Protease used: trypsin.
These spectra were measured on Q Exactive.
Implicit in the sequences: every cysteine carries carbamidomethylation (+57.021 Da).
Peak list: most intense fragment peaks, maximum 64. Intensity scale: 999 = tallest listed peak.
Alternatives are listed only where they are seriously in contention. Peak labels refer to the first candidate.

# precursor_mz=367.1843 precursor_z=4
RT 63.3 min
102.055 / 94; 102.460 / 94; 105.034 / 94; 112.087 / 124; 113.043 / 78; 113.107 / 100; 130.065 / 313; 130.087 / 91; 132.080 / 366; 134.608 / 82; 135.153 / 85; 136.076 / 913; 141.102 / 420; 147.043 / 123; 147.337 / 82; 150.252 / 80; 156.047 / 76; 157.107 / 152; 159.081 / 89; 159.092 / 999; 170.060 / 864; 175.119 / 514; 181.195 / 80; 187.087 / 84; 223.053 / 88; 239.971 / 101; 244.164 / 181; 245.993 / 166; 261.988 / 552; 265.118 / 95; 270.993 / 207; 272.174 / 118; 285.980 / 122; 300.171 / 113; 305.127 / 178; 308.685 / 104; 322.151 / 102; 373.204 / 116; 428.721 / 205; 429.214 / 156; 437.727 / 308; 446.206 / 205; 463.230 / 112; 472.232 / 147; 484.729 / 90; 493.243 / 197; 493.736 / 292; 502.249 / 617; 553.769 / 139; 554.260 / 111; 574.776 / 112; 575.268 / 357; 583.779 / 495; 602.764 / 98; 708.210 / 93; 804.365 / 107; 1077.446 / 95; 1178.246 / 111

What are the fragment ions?
102.055 imm E
112.087 imm R-NH3
136.076 imm Y
157.107 y1-H2O
159.092 imm W
175.119 y1
244.164 y3²⁺
272.174 a2
300.171 b2
308.685 y4²⁺
373.204 y5²⁺
428.721 y6-H2O²⁺
429.214 y6-NH3²⁺
437.727 y6²⁺
463.230 b3
493.243 y7-H2O²⁺
493.736 y7-NH3²⁺
502.249 y7²⁺
574.776 y8-H2O²⁺
575.268 y8-NH3²⁺
583.779 y8²⁺

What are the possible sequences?
IWYEEEERRR
Match confidence: 98%

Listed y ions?
y1, y3, y4, y5, y6, y7 and y8.

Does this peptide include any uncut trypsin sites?
2 (after R8 and R9).

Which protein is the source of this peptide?
Uncharacterized protein (C3747_19g297, A0A2V2XA37, Trypanosoma cruzi), residues 113 to 122; it is shared, with other genes numbering 2.

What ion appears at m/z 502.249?
m/z: 502.249 | Ion: y7²⁺ | Description: the last 7 residues (EEEERRR), charge 2+